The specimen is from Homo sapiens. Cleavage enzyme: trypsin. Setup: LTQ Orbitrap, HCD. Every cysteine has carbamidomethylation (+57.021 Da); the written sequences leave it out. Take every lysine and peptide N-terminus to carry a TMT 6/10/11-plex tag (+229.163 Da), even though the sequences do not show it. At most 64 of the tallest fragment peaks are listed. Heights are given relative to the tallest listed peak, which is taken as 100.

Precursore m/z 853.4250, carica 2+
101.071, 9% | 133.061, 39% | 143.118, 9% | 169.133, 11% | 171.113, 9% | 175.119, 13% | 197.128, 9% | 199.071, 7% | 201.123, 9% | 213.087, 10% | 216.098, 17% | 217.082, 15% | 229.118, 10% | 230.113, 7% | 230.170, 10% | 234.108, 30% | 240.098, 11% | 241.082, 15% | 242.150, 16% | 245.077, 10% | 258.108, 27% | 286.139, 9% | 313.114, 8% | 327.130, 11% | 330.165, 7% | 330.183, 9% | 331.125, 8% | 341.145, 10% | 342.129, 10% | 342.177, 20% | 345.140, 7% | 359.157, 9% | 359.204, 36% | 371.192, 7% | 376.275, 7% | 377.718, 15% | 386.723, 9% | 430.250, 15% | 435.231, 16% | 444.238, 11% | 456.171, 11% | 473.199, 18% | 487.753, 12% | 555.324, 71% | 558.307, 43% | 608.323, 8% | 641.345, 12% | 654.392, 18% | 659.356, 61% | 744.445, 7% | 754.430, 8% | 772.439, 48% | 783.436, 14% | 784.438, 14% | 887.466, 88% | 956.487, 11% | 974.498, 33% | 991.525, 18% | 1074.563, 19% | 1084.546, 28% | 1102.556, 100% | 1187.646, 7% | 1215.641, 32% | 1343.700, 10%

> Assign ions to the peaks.
133.061 y1 +N, 234.108 y2 +T, 430.250 b2 +EA, 558.307 b3 +Q, 659.356 b4 +T, 772.439 b5 +L, 887.466 b6 +D, 974.498 b7 +S, 1102.556 b8 +Q, 1215.641 b9 +I, 1343.700 b10 +Q, 216.098 y2-H2O, 217.082 y2-NH3, 345.140 y3-H2O, 473.199 y4-H2O, 641.345 b4-H2O, 754.430 b5-H2O, 956.487 b7-H2O, 1084.546 b8-H2O, 744.445 a5, 1074.563 a8, 1187.646 a9, 201.123 internal LD-CO, 229.118 internal LD, 230.113 internal QT, 240.098 internal QE-H2O, 242.150 internal QI, 258.108 internal QE, 313.114 internal DSQ-H2O, 330.165 internal TLD, 331.125 internal DSQ, 341.145 internal QET-H2O, 359.157 internal QET, 371.192 internal IQE, 101.071 immonium Q, 230.170 intact tag

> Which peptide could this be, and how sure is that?
EAQTLDSQIQETN - very high

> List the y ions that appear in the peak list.
y1 and y2.

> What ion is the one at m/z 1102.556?
The peak at m/z 1102.556 belongs to b8, i.e. the first 8 residues (EAQTLDSQ), charge 1+.